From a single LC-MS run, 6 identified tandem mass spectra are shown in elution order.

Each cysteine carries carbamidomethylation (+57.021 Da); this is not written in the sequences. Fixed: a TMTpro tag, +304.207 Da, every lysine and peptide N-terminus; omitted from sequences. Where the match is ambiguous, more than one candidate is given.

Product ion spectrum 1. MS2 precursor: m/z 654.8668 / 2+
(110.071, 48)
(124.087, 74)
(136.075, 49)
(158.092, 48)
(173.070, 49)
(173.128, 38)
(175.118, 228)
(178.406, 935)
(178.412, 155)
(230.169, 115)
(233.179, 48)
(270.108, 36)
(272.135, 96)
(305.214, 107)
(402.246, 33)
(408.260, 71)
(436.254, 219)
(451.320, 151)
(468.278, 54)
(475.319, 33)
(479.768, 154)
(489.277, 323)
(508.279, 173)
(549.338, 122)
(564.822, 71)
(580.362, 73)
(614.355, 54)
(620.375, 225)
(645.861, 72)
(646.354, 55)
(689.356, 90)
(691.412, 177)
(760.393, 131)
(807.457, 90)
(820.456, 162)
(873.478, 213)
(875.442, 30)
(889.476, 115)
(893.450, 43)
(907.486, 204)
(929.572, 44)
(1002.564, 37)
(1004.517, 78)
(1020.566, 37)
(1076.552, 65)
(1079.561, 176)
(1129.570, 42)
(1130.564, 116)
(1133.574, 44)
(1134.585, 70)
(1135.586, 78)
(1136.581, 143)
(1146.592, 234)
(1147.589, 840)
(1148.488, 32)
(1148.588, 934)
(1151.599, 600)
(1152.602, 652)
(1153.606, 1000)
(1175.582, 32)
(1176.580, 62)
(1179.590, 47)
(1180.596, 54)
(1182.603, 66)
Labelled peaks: y1-NH3 158.092; y1 175.118; y2-NH3 272.135; cleaved tag 305.214; y3 402.246; a1 408.260; b1 436.254; y4 489.277; b2 549.338; b3 620.375; precursor-H2O++ 645.861; precursor-NH3++ 646.354; y6 689.356; b4 691.412; y7 760.393; b5 820.456; y8 873.478; b6-H2O 889.476; b6 907.486; b7-H2O 1002.564; b7 1020.566
Top candidate: MLAAESINR [0.99]

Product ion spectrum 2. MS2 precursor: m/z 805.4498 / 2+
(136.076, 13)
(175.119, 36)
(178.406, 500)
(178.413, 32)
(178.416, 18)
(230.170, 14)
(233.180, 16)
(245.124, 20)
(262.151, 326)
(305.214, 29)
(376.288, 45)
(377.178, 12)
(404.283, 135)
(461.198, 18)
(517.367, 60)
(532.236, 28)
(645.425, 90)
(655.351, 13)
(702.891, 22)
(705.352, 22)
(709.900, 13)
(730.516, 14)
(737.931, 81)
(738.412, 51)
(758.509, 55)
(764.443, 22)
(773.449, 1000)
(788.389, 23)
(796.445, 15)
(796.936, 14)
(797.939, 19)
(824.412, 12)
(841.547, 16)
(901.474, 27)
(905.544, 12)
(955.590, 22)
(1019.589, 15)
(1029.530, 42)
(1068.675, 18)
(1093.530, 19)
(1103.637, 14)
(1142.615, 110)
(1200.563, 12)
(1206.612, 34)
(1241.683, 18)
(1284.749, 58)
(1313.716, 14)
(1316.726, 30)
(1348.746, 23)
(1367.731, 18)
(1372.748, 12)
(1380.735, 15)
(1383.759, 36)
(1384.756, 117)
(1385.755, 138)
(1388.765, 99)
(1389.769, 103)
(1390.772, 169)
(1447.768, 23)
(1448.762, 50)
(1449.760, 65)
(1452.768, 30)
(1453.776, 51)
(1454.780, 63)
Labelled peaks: y1 175.119; y2-NH3 245.124; y2 262.151; cleaved tag 305.214; a1 376.288; y3 377.178; b1 404.283; y4-NH3 461.198; b2 517.367; b3 645.425; y6 705.352; a4 730.516; b4 758.509; precursor-CH4SO++ 773.449; y7-CH4SO 788.389; precursor-H2O++ 796.445; precursor-NH3++ 796.936; b5-CH4SO 841.547; y8-CH4SO 901.474; b5 905.544; b6-CH4SO 955.590; b6 1019.589; y9-CH4SO 1029.530; b7-CH4SO 1068.675; y9 1093.530; y10-CH4SO 1142.615; y10 1206.612; b9-CH4SO 1284.749; b9 1348.746
Top candidate: VLQLM(ox)NLTDSR [0.99]

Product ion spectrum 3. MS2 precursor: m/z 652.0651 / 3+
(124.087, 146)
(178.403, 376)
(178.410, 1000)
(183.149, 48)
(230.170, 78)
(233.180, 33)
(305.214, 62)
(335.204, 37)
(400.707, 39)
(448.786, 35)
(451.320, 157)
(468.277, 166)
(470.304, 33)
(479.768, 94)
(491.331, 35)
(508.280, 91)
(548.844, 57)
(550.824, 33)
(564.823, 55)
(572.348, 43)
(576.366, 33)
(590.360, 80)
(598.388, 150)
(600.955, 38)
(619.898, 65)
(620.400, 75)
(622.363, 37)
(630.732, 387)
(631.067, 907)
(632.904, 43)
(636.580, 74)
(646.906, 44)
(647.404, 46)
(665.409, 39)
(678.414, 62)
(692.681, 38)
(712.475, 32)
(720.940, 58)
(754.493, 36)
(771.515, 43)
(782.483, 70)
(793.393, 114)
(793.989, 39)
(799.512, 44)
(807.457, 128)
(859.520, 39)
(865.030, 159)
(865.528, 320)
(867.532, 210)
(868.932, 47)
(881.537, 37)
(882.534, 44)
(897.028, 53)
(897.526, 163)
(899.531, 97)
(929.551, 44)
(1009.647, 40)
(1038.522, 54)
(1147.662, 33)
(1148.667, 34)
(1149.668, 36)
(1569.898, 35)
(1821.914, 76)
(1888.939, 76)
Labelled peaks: cleaved tag 305.214; b3-NH3++ 335.204; b5++ 448.786; y1 451.320; b7++ 548.844; b2-NH3 572.348; y2 598.388; b8++ 622.363; precursor-CH4SO+++ 630.732; a4 771.515; b4-NH3 782.483; b4 799.512; y5-CH4SO 881.537; b6 1009.647
Top candidate: QRPIPLSM(ox)IFK [0.90]

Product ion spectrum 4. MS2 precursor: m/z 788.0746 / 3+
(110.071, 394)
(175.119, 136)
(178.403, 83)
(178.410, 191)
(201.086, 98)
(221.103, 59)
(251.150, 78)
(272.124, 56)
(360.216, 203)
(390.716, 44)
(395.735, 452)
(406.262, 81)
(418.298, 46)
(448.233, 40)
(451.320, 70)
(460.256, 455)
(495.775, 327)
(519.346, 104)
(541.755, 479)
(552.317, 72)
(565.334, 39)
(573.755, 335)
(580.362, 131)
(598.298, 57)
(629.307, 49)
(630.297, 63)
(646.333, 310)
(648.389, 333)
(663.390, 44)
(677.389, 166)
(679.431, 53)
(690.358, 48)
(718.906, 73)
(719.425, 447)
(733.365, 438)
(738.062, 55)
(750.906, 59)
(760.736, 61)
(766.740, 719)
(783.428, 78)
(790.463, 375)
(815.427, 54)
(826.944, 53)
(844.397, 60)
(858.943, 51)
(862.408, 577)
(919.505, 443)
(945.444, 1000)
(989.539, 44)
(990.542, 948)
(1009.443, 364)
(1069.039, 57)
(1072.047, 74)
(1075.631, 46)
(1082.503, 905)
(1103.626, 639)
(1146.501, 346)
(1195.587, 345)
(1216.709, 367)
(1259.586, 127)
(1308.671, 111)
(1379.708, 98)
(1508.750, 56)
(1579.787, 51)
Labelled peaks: imm H 110.071; y1 175.119; internal-EA 201.086; internal-LH 251.150; internal-EAA 272.124; b1 406.262; y3 448.233; b2 519.346; y9-CH4SO++ 541.755; y9++ 573.755; y10-CH4SO++ 598.298; y5-NH3 629.307; y10++ 630.297; y5 646.333; b3 648.389; b10++ 677.389; b4 719.425; y6 733.365; b11++ 750.906; precursor-CH4SO+++ 766.740; b5 790.463; b12++ 815.427; y7-H2O 844.397; b13++ 858.943; y7 862.408; b6 919.505; y8-CH4SO 945.444; b7 990.542; y8 1009.443; a8 1075.631; y9-CH4SO 1082.503; b8 1103.626; y9 1146.501; y10-CH4SO 1195.587; b9 1216.709; y10 1259.586; y11-CH4SO 1308.671; y12-CH4SO 1379.708; y13-CH4SO 1508.750; y14-CH4SO 1579.787
Top candidate: TIEAAEALLHM(ox)ESPTCLR [0.99]

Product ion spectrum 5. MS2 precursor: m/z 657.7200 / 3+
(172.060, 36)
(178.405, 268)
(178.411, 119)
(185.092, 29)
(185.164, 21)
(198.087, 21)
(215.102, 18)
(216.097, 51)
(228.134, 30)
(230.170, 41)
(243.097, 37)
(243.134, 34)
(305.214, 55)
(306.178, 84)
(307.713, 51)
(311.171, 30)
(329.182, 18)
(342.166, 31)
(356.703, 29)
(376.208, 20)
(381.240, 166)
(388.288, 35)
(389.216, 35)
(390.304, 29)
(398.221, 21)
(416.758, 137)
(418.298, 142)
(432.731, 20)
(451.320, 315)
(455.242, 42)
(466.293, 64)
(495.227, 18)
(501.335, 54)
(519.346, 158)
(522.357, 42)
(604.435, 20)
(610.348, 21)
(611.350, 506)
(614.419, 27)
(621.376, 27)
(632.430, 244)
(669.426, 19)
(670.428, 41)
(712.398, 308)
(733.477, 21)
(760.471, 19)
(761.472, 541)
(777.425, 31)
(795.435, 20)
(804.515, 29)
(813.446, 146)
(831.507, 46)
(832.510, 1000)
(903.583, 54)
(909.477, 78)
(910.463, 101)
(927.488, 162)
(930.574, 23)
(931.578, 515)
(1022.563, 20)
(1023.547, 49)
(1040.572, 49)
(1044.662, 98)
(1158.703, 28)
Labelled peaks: internal-NT-H2O 198.087; internal-NT 216.097; internal-LN 228.134; internal-LE 243.134; cleaved tag 305.214; y2++ 306.178; internal-LNT-H2O 311.171; internal-LNT 329.182; y3++ 356.703; a1 390.304; y4-H2O++ 398.221; b1 418.298; y1 451.320; y5-H2O++ 455.242; b2-H2O 501.335; b2 519.346; a3 604.435; y2 611.350; b3-H2O 614.419; b3 632.430; y3 712.398; a4 733.477; b4 761.472; y11++ 777.425; y4-H2O 795.435; a5 804.515; y4 813.446; b5 832.510; a6 903.583; y5-H2O 909.477; y5-NH3 910.463; y5 927.488; b6 931.578; y6-H2O 1022.563; y6-NH3 1023.547; y6 1040.572; b7 1044.662; b8 1158.703
Top candidate: ITLEAVLNTTCK [0.99]

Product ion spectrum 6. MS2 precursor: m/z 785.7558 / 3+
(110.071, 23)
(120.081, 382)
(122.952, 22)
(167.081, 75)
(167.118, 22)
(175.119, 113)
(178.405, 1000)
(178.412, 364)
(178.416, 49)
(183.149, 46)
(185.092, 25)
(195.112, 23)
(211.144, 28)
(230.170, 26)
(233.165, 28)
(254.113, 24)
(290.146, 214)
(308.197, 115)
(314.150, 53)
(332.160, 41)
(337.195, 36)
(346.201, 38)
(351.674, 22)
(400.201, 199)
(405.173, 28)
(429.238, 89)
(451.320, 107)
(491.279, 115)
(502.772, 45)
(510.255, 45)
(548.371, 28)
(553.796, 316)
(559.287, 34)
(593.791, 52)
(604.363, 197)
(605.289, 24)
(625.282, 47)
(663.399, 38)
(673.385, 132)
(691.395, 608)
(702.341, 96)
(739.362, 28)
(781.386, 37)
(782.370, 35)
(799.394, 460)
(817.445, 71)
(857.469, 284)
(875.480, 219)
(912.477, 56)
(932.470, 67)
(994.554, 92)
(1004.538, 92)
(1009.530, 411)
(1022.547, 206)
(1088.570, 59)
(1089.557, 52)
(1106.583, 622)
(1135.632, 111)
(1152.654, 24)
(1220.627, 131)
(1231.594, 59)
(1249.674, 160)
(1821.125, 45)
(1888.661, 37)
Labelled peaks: imm F 120.081; internal-SP-H2O 167.081; internal-PP-CO 167.118; y1 175.119; internal-PL-CO 183.149; internal-SP 185.092; internal-PP 195.112; internal-PL 211.144; y2 290.146; internal-PPL 308.197; internal-PSF-H2O 314.150; internal-PSF 332.160; y6++ 351.674; y7++ 400.201; y3 405.173; b2 491.279; internal-PPSID 510.255; y10++ 553.796; internal-PSFLN 559.287; b3 604.363; y5 605.289; internal-PPSIDD 625.282; a4 663.399; b4-H2O 673.385; b4 691.395; y6 702.341; y7-H2O 781.386; y7-NH3 782.370; y7 799.394; b6-H2O 857.469; b6 875.480; y8 912.477; a7 994.554; b7-H2O 1004.538; y9 1009.530; b7 1022.547; y10-H2O 1088.570; y10-NH3 1089.557; y10 1106.583; b8 1135.632; y11 1220.627; b9 1249.674
Top candidate: GELSPSFLNPPLPPSIDDR [0.99]

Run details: Sampled organism(s): Homo sapiens. enzyme=trypsin. Instrument used: Orbitrap Fusion Lumos. Fragmentation used: HCD.